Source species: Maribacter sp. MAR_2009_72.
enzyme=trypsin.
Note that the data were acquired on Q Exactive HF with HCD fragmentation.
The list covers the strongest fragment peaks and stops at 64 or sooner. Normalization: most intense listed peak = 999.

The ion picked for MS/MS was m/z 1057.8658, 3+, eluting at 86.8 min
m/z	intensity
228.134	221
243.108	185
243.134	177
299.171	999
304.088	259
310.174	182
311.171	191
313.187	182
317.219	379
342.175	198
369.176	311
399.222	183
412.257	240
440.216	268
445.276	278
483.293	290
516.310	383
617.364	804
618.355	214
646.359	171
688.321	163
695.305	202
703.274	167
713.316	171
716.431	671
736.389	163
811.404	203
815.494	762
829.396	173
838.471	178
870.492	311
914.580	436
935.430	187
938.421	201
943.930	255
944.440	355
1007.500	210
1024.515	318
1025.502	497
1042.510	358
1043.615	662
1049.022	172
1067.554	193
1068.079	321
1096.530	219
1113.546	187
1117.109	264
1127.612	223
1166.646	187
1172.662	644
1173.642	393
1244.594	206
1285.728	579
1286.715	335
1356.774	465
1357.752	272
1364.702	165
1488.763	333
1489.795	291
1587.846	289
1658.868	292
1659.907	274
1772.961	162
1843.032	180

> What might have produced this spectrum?
QTVGAGDTVNVAMQEDAQALEEVVVTAQGIK
Match probability: 99%

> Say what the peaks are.
228.13: internal-VGA; 243.13: internal-LE; 299.17: internal-QGI; 311.17: b3-H2O; 313.19: internal-VNV; 317.22: y3; 369.18: b4-NH3; 440.22: b5-NH3; 445.28: y4; 516.31: y5; 617.36: y6; 713.32: b8-NH3; 716.43: y7; 811.40: b9-H2O; 815.49: y8; 829.40: b9; 914.58: y9; 1024.52: b11-H2O; 1025.50: b11-NH3; 1042.51: b11; 1043.62: y10; 1096.53: b12-NH3; 1113.55: b12; 1172.66: y11; 1244.59: b13; 1285.73: y12; 1356.77: y13

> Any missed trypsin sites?
None were missed.